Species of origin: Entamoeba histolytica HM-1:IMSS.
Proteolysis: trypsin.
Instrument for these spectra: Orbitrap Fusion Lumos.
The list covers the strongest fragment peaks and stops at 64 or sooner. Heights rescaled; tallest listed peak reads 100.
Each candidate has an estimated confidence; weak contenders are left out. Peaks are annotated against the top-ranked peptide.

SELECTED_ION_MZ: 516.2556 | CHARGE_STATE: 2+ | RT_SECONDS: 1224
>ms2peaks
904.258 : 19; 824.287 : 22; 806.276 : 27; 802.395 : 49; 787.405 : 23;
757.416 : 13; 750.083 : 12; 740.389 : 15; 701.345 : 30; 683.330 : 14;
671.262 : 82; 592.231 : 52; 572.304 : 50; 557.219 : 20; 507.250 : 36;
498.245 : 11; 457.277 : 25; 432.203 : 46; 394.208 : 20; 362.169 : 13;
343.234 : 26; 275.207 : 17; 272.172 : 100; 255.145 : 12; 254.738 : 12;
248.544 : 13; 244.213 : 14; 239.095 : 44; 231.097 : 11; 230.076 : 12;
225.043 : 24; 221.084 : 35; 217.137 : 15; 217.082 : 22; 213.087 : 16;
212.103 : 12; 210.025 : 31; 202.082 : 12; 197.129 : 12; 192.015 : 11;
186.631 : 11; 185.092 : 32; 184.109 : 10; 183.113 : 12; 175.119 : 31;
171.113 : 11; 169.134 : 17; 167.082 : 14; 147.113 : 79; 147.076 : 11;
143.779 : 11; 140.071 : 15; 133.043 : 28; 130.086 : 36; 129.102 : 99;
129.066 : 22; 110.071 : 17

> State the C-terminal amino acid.
The residue is lysine (K).

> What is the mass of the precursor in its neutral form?
1030.497 Da, calculated as (m/z − 1.00728) × 2.

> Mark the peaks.
129.102 (y1-H2O), 130.086 (y1-NH3), 147.113 (y1), 212.103 (b2-H2O), 213.087 (b2-NH3), 343.234 (y3), 457.277 (y4), 507.250 (precursor-H2O++), 557.219 (b5-H2O), 572.304 (y5), 671.262 (b6-H2O), 683.330 (y6-H2O), 701.345 (y6), 802.395 (y7)

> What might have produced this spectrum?
QTTEDNPVK (0.99)

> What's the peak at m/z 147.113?
m/z 147.113 is assigned as y1, that is, the last residue (K), charge 1+.

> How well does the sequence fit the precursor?
The computed m/z is 516.2538; the error is therefore +3.4 ppm.

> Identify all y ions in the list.
y1, y3, y4, y5, y6 and y7.